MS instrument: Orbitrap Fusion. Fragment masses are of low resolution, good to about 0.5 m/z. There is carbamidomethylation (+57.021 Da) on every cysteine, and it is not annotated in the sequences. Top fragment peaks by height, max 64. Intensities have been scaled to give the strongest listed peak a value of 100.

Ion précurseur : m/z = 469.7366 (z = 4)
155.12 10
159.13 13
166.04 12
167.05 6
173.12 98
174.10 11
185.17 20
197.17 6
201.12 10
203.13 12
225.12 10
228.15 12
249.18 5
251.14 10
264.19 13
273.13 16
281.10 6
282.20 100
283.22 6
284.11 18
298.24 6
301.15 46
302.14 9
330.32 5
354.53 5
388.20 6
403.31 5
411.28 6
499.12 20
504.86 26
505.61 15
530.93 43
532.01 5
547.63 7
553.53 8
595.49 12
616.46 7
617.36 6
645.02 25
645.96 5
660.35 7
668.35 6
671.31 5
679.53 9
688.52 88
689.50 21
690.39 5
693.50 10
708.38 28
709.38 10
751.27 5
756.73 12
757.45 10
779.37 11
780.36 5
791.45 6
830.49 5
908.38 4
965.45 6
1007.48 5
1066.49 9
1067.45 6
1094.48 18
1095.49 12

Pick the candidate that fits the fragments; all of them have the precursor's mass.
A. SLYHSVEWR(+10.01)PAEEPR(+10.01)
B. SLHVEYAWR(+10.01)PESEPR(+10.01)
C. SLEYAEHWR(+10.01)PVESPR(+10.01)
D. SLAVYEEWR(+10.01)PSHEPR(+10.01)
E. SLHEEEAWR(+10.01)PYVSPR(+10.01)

A
b and y ions that find a matching peak: 15 for A, 8 for B, 9 for C, 5 for D and 5 for E.

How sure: 0.99
Fragment annotation: 159.13 is W immonium, 173.12 is a2, 185.17 is y1, 201.12 is b2, 251.14 is b4++, 264.19 is y2-H2O, 282.20 is y2, 411.28 is y3, 530.93 is y8++, 595.49 is y9++, 645.02 is y10++, 679.53 is y11-H2O++, 688.52 is y11++, 708.38 is y6, 709.38 is y6 isotope, 756.73 is y12++